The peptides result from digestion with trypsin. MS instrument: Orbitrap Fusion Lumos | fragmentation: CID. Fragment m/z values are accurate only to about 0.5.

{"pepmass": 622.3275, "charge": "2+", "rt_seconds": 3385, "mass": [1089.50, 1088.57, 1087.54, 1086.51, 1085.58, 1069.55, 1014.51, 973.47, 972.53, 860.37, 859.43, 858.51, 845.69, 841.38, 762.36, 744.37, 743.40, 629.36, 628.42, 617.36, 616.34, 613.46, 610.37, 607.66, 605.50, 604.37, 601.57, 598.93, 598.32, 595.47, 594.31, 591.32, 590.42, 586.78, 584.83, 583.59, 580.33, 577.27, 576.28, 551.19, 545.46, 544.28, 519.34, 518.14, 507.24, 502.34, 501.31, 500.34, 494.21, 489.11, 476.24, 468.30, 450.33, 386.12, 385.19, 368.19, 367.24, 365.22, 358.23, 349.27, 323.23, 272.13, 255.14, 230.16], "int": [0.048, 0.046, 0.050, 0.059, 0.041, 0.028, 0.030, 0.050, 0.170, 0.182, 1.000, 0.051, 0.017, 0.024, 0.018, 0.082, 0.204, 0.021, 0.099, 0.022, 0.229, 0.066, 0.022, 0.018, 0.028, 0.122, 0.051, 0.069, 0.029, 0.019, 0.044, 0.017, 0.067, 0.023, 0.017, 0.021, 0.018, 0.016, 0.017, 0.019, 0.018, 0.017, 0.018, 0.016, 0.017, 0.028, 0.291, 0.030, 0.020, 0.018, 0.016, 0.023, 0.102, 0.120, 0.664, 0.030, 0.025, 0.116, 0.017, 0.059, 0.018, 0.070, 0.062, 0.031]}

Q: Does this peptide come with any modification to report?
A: Yes, it bears a TMT 6/10/11-plex tag on the N-terminus.

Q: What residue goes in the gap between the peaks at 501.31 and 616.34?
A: It works out to 115.03, which fits aspartate (D) (residue mass 115.03).

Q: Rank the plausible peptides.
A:
  [TMT6plex]-GVDDGADIPR (99%)

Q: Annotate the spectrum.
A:
859.43: b(7)
385.19: y(3)
501.31: b(3)
616.34: b(4)
743.40: y(7)
860.37: b(7) isotope
972.53: b(8)
386.12: y(3) isotope
628.42: y(6)
272.13: y(2)
613.46: prec-H2O++
255.14: y(2)-NH3
858.51: y(8)
973.47: b(8) isotope
500.34: y(4)
598.32: b(4)-H2O
1069.55: b(9)
502.34: b(3) isotope
367.24: y(3)-H2O
617.36: b(4) isotope
610.37: y(6)-H2O
629.36: y(6) isotope

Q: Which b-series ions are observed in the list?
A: b3, b4, b7, b8 and b9.

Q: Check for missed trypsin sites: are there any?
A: Missed sites: 0.

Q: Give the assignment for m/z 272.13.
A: The ion y(2) gives the peak at m/z 272.13; it corresponds to the last 2 residues (PR), charge 1+.

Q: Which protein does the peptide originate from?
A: IQ motif and SEC7 domain-containing protein 3 (Iqsec3, Q3TES0), residues 819 to 828.